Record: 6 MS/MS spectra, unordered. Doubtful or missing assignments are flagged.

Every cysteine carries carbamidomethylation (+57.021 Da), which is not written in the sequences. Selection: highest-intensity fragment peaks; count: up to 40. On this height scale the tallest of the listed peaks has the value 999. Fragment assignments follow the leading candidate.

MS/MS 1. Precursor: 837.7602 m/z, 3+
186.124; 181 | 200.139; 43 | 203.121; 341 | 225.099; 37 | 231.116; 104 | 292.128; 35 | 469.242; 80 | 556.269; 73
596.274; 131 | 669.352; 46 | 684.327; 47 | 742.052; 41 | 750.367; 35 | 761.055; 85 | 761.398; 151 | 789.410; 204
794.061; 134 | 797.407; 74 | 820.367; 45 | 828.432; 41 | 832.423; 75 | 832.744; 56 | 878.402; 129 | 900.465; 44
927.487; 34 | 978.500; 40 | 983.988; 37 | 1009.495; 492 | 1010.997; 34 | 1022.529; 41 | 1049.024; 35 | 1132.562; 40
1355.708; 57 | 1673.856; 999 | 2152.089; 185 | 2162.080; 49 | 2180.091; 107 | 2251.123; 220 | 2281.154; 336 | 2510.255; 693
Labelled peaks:
- 203.121: a2
- 231.116: b2
- 469.242: y4
- 556.269: y5
- 669.352: y12-H2O²⁺
- 684.327: y6
- 742.052: y19³⁺
- 761.055: y20³⁺
- 797.407: y7
- 900.465: b8
- 978.500: b17²⁺
- 983.988: y17²⁺
- 1009.495: y9
- 1132.562: y20-NH3²⁺
- 1355.708: y12
- 2152.089: a19
- 2162.080: b19-H2O
- 2180.091: b19
- 2251.123: b20
- 2281.154: y20
Sequences that fit:
1) MVGKENLQQQFAKPDIQSHAEL [firm, 99%]
Order not fixed by the main ion series: M1-V2, K4-E5, N6-Q8, F11-K13, P14-D15, E21-L22

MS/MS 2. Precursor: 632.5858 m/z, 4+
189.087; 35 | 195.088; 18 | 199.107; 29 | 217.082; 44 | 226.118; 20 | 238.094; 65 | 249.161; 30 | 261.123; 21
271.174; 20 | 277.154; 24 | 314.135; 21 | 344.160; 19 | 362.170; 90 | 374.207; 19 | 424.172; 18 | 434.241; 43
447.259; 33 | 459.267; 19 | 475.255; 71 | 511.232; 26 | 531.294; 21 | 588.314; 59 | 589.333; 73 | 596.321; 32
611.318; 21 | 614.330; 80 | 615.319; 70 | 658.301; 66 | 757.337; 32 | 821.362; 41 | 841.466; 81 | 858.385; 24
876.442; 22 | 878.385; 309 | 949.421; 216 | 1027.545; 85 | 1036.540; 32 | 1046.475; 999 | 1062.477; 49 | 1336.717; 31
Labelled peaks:
- 314.135: b3
- 459.267: y4
- 596.321: y5
- 611.318: y11-H2O²⁺
- 1046.475: b10-NH3
- 1336.717: y12
Sequences that fit:
1) (pyro)-QTTSNLGHLQKPSIQAMIHGLNR [tentative, 60%]
2) anything else [tentative, 40%]

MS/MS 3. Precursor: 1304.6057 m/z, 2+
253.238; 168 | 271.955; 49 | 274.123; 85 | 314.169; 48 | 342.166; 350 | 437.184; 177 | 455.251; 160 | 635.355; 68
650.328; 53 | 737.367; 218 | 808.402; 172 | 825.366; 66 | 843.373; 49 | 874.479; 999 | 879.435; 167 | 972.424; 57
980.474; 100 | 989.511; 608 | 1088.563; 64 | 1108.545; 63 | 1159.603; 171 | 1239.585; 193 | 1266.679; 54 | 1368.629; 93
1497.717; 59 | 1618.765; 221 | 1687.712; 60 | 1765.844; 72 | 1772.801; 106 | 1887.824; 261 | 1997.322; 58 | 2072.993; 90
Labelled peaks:
- 314.169: a3
- 342.166: b3
- 455.251: b4
- 635.355: y5
- 825.366: b8-H2O
- 843.373: b8
- 874.479: y8
- 972.424: b9-H2O
- 989.511: y9
- 1088.563: y10
- 1159.603: y11
- 1239.585: y23-NH3²⁺
- 1618.765: y15
- 1765.844: y16
Sequences that fit:
1) (ac)-ADLLGDDTFSDEQAVDPAAEFLAR [good, 90%]
Order not fixed by the main ion series: A1-L3, G5-T8, S10-Q13, P17-A19, E20-R24

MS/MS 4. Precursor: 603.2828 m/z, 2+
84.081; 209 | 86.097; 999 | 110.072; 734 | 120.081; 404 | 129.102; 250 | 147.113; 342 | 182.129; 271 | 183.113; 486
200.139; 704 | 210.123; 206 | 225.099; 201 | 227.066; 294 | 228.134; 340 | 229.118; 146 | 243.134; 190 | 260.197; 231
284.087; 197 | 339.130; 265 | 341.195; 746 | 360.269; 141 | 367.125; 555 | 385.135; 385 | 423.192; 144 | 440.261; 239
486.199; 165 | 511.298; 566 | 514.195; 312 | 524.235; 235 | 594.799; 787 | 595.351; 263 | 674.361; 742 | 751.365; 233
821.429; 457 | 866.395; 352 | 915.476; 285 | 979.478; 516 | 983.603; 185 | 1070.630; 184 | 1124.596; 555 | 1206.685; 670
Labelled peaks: no assignments
Sequences that fit: unidentified

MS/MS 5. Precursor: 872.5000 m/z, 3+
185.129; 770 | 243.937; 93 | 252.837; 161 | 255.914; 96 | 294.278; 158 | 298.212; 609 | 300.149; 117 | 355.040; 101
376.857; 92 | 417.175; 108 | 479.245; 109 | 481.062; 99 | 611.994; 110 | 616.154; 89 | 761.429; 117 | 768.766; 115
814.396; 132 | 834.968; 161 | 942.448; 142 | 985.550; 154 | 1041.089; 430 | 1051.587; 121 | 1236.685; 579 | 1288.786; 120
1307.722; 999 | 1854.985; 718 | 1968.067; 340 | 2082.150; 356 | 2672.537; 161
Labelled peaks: no assignments
Sequences that fit: no reliable match

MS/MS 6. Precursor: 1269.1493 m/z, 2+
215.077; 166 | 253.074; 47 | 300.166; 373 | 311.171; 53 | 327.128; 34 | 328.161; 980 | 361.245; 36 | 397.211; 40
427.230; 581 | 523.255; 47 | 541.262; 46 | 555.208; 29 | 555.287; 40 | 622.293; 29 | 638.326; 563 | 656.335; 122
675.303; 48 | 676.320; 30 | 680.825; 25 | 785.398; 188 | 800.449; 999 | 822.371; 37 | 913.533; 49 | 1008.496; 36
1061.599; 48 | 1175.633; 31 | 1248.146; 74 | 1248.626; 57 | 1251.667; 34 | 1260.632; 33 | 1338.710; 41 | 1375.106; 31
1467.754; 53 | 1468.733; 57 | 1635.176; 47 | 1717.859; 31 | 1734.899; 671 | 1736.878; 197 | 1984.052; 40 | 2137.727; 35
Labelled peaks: no assignments
Sequences that fit: none found

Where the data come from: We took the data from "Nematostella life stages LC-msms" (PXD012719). Species: Nematostella vectensis. Digested with trypsin. Instrument | Q Exactive. Fragments with a clear isotope pattern were recalculated as singly charged ions.